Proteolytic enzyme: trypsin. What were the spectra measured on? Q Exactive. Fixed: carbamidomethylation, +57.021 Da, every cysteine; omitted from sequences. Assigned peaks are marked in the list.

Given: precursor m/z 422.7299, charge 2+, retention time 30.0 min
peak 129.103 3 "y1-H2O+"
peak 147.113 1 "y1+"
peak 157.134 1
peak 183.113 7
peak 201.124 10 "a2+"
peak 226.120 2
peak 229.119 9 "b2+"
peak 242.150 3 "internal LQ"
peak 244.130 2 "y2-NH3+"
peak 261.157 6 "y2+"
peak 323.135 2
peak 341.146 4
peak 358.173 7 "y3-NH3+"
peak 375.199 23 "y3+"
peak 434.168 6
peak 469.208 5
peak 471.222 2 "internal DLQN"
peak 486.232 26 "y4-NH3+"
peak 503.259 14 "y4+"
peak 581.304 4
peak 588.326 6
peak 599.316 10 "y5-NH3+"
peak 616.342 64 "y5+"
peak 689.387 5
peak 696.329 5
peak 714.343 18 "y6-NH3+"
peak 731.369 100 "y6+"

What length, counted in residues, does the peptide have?
Residue count: 7.

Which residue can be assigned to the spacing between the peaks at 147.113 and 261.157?
The separation is 114.044, consistent with asparagine (N) at residue mass 114.043.

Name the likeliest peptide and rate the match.
  LDLQNNK	0.99

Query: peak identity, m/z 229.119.
The ion at m/z 229.119 is b2+, corresponding to the first 2 residues (LD), charge 1+.

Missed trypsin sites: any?
It has none.

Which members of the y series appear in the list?
y1, y2, y3, y4, y5 and y6.